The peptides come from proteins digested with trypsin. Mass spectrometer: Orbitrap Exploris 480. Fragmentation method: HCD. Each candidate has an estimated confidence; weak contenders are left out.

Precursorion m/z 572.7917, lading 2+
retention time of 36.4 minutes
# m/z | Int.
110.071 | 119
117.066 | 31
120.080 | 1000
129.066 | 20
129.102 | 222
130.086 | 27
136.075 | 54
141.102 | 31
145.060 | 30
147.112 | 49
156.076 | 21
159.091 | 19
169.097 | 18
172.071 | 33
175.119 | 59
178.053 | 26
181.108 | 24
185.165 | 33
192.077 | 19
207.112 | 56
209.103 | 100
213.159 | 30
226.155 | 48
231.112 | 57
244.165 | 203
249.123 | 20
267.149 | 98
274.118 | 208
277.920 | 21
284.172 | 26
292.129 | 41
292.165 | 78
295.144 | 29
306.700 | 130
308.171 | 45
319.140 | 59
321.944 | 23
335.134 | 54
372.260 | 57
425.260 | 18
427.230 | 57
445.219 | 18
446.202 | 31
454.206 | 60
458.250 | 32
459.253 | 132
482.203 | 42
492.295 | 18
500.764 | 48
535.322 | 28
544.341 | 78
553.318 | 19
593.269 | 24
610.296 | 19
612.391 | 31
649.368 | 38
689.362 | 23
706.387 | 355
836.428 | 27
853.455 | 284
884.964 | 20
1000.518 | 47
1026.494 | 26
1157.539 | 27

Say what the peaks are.
y1 +K 147.112
y2 +P 244.165
y3 +K 372.260
y4 +Y 535.322
y5 +N 649.368
y6 +G 706.387
y7 +F 853.455
y7++ 427.230
y8 +F 1000.518
y8++ 500.764
b2 +GS 145.060
b3 +F 292.129
y1-H2O 129.102
y1-NH3 130.086
y2-H2O 226.155
y6-NH3 689.362
y7-NH3 836.428
b3-H2O 274.118
a2 117.066
int. GN 172.071
int. FF-CO 267.149
int. YK 292.165
int. FF 295.144
int. FGN 319.140
int. GNY 335.134
int. FGNY 482.203
imm(F) 120.080
imm(Y) 136.075

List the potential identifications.
GSFFGNYKPK (confident)

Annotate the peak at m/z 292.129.
The identity of the m/z 292.129 peak is b3: the first 3 residues (GSF), charge 1+.

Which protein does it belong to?
Enoyl reductase (ER) domain-containing protein (HID58_071945, A0ABQ7Z372, Brassica napus), residues 320 to 329 (shared; other genes: 2).

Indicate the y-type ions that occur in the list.
y1, y2, y3, y4, y5, y6, y7 and y8.

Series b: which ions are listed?
b2 and b3.